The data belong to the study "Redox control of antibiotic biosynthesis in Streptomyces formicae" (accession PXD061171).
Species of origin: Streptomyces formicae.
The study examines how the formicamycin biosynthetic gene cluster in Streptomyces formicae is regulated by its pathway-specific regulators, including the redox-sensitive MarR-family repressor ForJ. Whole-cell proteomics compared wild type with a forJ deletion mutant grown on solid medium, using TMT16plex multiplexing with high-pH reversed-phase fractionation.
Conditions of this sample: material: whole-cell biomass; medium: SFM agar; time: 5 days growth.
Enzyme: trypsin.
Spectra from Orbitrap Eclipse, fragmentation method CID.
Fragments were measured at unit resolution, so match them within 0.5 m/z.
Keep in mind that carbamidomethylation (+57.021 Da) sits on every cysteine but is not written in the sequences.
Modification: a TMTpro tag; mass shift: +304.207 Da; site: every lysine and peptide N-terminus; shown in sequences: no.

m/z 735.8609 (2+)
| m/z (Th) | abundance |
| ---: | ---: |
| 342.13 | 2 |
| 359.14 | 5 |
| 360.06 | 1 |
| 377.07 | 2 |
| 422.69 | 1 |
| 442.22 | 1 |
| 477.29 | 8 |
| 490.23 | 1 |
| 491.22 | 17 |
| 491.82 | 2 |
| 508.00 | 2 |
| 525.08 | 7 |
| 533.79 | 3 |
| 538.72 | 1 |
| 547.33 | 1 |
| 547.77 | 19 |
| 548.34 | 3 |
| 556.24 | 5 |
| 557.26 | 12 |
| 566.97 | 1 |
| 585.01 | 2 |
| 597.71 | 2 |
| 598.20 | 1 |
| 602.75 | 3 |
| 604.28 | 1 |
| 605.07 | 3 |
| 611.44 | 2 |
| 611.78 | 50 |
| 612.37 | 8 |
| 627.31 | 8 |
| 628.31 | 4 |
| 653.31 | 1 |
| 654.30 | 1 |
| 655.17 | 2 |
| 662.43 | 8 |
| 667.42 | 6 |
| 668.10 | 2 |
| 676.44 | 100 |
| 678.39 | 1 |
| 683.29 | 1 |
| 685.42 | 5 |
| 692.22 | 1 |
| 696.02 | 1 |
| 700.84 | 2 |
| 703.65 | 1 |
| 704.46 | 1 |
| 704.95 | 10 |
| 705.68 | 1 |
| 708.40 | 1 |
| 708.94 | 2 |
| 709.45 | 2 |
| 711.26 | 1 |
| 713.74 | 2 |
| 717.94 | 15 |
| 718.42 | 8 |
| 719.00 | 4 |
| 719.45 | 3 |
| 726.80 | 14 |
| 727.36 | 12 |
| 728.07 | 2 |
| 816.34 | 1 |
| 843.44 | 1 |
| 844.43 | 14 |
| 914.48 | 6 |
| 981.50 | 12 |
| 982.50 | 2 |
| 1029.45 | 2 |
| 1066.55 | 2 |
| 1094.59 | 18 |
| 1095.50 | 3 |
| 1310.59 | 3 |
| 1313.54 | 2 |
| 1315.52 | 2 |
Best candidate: HDATDHLQET (prob. 99%)
Molecular formula: C55[13C]7H96N16[15N]2O23
Calculated mass: 1469.7071 Da
Precursor error: +0.1 ppm
Share of listed intensity explained: 62%
Protein match: 3-oxoacyl-[acyl-carrier protein] reductase (KY5_0707, A0A291Q2K7)
Location: 266-275
Observed mass: 1469.707 Da
Annotated peaks: 359.14 [y3-H2O], 360.06 [y3-H2O 13C], 491.22 [b6²⁺], 547.77 [b7²⁺], 557.26 [b2], 611.78 [b8²⁺], 627.31 [y5], 628.31 [b3], 676.44 [b9²⁺], 726.80 [p-H2O²⁺], 844.43 [b5], 914.48 [y8], 981.50 [b6], 982.50 [b6 13C], 1094.59 [b7], 1095.50 [b7 13C]